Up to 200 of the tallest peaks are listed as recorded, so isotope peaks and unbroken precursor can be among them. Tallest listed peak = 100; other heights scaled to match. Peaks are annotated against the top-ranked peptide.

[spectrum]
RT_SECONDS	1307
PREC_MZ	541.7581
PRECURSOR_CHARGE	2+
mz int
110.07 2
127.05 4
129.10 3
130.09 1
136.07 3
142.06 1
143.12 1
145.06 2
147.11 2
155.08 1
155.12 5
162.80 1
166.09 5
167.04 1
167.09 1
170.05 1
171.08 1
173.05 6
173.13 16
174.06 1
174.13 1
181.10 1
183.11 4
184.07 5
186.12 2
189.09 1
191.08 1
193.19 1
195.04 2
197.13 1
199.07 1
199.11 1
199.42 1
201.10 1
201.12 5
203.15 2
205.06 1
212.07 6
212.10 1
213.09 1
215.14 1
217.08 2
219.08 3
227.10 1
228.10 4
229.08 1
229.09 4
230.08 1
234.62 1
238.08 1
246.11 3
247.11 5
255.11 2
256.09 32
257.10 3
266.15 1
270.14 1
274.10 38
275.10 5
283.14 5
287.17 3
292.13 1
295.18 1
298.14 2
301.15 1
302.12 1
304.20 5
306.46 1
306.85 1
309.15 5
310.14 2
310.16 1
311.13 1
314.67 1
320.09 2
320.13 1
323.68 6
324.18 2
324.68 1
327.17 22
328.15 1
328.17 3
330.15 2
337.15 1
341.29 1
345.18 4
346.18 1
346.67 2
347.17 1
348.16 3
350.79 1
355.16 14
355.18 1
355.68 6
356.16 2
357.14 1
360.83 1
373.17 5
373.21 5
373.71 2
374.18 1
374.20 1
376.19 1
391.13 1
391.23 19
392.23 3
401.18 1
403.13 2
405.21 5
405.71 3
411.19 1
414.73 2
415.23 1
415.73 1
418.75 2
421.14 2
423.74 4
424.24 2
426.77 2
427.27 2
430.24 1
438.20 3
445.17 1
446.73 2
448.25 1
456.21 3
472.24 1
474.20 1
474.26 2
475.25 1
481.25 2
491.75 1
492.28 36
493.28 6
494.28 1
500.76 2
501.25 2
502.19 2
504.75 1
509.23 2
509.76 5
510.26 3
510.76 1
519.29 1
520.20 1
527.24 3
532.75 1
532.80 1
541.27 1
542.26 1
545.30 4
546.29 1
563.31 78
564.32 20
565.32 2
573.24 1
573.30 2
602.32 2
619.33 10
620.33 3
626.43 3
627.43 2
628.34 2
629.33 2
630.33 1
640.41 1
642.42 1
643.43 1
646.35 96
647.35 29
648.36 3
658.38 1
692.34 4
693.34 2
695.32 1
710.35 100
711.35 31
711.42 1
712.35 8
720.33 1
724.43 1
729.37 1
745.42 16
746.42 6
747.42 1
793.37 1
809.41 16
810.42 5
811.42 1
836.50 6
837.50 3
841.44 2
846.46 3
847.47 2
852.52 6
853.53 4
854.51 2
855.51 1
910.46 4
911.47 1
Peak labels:
203.15	y1 +R[+28.0313]
304.20	y2 +T
391.23	y3 +S
492.28	y4 +T
563.31	y5 +A
710.35	y6 +M[+15.9949]
355.68	y6(2+)
809.41	y7 +V
405.21	y7(2+)
910.46	y8 +T
173.05	b2 +GD
274.10	b3 +T
373.17	b4 +V
520.20	b5 +M[+15.9949]
186.12	y1-17
287.17	y2-17
374.20	y3-17
474.26	y4-18
475.25	y4-17
545.30	y5-18
546.29	y5-17
646.35	y6-64
692.34	y6-18
323.68	y6-64(2+)
346.67	y6-18(2+)
745.42	y7-64
373.21	y7-64(2+)
846.46	y8-64
446.73	y8-18(2+)
256.09	b3-18
355.16	b4-18
456.21	b5-64
502.19	b5-18
527.24	b6-64
573.24	b6-18
145.06	a2
246.11	a3
345.18	a4
509.76	precursor-64(2+)
532.75	precursor-18(2+)
171.08	internal TS-18
173.13	internal TV-28
183.11	internal TV-18
189.09	internal TS
191.08	internal M[+15.9949]A-28
199.07	internal DT-18
201.12	internal TV
217.08	internal DT
219.08	internal M[+15.9949]A
247.11	internal VM[+15.9949]
302.12	internal M[+15.9949]AT-18
320.13	internal M[+15.9949]AT
330.15	internal TVM[+15.9949]-18
348.16	internal TVM[+15.9949]
174.06	b2 M+1
174.13	internal TV-28 M+1
257.10	b3-18 M+1
275.10	b3 M+1
324.18	y6-64(2+) M+1
324.68	y6-64(2+) M+2
346.18	a4 M+1
347.17	y6-18(2+) M+1
356.16	b4-18 M+1
373.71	y7-64(2+) M+1
374.18	b4 M+1
392.23	y3 M+1
405.71	y7(2+) M+1
493.28	y4 M+1
494.28	y4 M+2
510.26	precursor-64(2+) M+1
510.76	precursor-64(2+) M+2
564.32	y5 M+1
565.32	y5 M+2
647.35	y6-64 M+1
648.36	y6-64 M+2
693.34	y6-18 M+1
711.35	y6 M+1
712.35	y6 M+2
746.42	y7-64 M+1
747.42	y7-64 M+2
810.42	y7 M+1
811.42	y7 M+2
847.47	y8-64 M+1
911.47	y8 M+1
Sequence: GDTVM[+15.9949]ATSTR[+28.0313]
Estimated confidence: highly likely
Mods: oxidation on M5 and dimethylation on R10
Chemical formula: C42H75N13O18S
Calculated mass: 1081.5074 Da
Intensity explained: 76%
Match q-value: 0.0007
From protein: Aconitase (Fjoh_1951, A5FII7)
Position in protein: 853-862
Neutral mass: 1081.502 Da

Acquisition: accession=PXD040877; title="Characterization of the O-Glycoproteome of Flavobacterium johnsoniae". The analysed material came from Flavobacterium johnsoniae UW101. The protease used was trypsin. The mass spectrometer used for acquisition was Orbitrap Fusion Lumos.